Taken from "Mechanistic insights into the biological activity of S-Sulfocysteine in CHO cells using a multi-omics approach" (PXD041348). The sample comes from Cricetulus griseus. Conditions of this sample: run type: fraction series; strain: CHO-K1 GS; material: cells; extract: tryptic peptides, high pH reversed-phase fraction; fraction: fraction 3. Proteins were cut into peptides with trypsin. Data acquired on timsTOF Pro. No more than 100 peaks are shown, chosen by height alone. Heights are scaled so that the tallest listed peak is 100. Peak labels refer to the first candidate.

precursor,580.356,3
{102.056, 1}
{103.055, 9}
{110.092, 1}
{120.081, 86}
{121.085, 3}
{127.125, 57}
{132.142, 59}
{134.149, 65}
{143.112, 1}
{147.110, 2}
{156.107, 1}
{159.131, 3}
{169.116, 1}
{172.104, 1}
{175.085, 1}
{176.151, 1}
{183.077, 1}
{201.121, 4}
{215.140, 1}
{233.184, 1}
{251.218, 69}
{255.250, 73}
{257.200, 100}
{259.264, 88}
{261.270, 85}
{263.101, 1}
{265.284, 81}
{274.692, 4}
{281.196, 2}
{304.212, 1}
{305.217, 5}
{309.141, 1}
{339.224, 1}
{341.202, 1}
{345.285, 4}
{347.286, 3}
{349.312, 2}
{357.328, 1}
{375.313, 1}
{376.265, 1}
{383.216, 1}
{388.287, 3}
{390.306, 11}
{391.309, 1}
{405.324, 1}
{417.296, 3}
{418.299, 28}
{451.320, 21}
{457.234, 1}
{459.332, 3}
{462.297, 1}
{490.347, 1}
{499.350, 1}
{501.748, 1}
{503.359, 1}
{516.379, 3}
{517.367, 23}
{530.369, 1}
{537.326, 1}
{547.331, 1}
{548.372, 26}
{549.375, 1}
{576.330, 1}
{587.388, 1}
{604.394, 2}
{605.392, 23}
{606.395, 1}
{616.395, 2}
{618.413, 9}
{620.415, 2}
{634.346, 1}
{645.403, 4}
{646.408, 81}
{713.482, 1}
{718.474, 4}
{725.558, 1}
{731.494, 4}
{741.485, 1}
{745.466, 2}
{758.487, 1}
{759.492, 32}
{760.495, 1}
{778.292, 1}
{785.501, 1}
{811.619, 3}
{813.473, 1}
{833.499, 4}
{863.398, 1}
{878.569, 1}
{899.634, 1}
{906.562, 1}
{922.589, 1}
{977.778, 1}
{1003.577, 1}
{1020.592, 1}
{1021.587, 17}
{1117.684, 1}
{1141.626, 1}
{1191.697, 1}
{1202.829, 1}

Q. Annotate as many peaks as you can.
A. y1 = 451.320; y2 = 548.372; y2++ = 274.692; y3 = 605.392; y4 = 718.474; y5 = 833.499; y7++ = 547.331; b1 = 418.299; b2 = 517.367; b3 = 646.408; b4 = 759.492; b5 = 906.562; b6 = 1021.587; b8 = 1191.697; b2-H2O = 499.350; b4-H2O = 741.485; b6-H2O = 1003.577; a1 = 390.306; a3 = 618.413; a4 = 731.494; a5 = 878.569; immonium E = 102.056; immonium F = 120.081; reporter ion = 127.125; reporter ion = 132.142; reporter ion = 134.149; immonium F isotope = 121.085; a1 isotope = 391.309; y2 isotope = 549.375; y3 isotope = 606.395; b4 isotope = 760.495

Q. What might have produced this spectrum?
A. (+304.21)-IVEIFDIGPK(+304.21) (high, 99%)

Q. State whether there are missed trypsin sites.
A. There are none.

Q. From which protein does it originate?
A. Collagen alpha-1(XII) chain (H671_4g11986, A0A061I412), residues 1225 to 1234 (not unique: other genes encoding it, 2).